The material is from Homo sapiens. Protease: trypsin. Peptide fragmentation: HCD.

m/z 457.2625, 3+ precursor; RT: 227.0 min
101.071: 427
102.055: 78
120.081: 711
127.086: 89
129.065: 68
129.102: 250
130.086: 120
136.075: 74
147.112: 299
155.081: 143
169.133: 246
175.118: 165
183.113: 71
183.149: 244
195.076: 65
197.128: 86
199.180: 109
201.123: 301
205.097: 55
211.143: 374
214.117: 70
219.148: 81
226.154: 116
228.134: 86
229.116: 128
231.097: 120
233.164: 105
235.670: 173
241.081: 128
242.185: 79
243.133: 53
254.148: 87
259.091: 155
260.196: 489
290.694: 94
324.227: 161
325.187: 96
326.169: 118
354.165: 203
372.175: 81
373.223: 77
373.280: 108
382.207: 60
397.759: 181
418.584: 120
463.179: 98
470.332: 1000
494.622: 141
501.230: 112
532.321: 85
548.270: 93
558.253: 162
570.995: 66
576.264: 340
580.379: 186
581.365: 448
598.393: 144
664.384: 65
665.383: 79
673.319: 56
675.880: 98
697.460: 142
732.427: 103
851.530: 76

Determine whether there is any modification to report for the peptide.
No reportable modification.

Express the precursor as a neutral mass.
From (m/z − 1.00728) × 3 we get 1368.766 Da.

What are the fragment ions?
101.071: immonium Q, 102.055: a1, 120.081: immonium F, 127.086: internal GP-CO, 129.102: y1-H2O, 130.086: y1-NH3, 147.112: y1, 155.081: internal GP, 169.133: internal PV-CO, 183.149: internal PI-CO, 197.128: internal PV, 205.097: internal FG, 211.143: internal PI, 228.134: internal VQ, 231.097: a2, 235.670: y4(2+), 241.081: b2-H2O, 242.185: y2-H2O, 243.133: internal EI, 254.148: internal GPV, 259.091: b2, 260.196: y2, 324.227: internal PIL, 325.187: internal PVQ, 354.165: b3-H2O, 372.175: b3, 373.280: y3, 382.207: internal GPVQ, 397.759: y7(2+), 470.332: y4, 501.230: b4-H2O, 548.270: a5, 558.253: b5-H2O, 576.264: b5, 581.365: y5-NH3, 598.393: y5, 673.319: b6, 697.460: y6, 851.530: y8

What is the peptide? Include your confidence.
EEIFGPVQPILK, probability 99%

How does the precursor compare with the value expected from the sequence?
The calculated value is m/z 457.2624, and the resulting error is +0.3 ppm.

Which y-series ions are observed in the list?
y1, y2, y3, y4, y5, y6, y7 and y8.